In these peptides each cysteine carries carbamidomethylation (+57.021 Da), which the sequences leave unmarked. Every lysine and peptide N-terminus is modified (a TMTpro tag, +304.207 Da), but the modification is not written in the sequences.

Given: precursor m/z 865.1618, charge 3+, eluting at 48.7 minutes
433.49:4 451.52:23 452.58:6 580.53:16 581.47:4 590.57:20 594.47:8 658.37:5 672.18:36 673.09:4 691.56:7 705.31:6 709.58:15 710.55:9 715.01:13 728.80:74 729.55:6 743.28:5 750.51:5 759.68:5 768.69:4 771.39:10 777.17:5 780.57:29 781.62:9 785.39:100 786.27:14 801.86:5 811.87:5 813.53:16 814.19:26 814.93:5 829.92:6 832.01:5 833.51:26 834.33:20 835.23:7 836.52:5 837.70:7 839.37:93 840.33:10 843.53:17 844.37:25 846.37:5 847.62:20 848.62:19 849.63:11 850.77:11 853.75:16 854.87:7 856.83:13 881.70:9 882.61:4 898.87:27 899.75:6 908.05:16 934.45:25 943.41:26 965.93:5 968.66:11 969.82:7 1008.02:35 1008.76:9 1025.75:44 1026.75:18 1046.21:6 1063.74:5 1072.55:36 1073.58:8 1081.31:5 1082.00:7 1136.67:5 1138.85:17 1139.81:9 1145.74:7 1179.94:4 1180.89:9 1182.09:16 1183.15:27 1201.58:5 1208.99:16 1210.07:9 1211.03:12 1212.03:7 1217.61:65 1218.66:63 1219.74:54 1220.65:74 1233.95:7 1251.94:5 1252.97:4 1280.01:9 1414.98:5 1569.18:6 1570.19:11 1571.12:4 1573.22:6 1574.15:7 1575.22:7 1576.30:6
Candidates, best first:
  QANKEYLLGSTAEEK, 0.99
Elemental formula: C96[13C]21H192N22[15N]6O36
Calculated monoisotopic mass: 2592.4581 Da
Matched intensity: 41%
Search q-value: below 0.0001
Protein: Eukaryotic translation elongation factor 1 epsilon-1 (EEF1E1, O43324)
Location: 54-68
Protein's organism: Homo sapiens
Observed mass: 2592.464 Da
Fragment matches: b8^2+ at 785.39 | b7^2+ at 728.80 | y7 at 1025.75 | b6^2+ at 672.18 | b14^2+ at 1072.55 | b13^2+ at 1008.02 | y4 at 780.57 | b11-H2O^2+ at 898.87 | b12^2+ at 943.41 | b12-H2O^2+ at 934.45 | y1 at 451.52 | a3 or b5^2+ at 590.57 | y7 isotope at 1026.75 | y8 at 1138.85 | b9^2+ at 813.53 | y2 at 580.53 | y3 at 709.58 | y6 at 968.66 | y3 isotope at 710.55 | y5 at 881.70 | y8 isotope at 1139.81 | y4 isotope at 781.62 | y6 isotope at 969.82 | b8 at 1569.18 | y1 isotope at 452.58 | y9 at 1251.94 | y14^2+ at 1081.31 | y10 at 1414.98 | b5 at 1179.94 | y5 isotope at 882.61 | y9 isotope at 1252.97 | y2 isotope at 581.47

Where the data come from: organism=Homo sapiens. Human cancer cells treated with alkynylated stereoprobes; labelled proteins enriched and analysed by multiplexed chemoproteomic LC-MS/MS on Orbitrap Fusion/Eclipse. Conditions of this sample: strain: Ramos; material: cells. Protease for the digest: trypsin. Peptides were fragmented with CID. The fragment scans are low resolution (about ±0.5 m/z).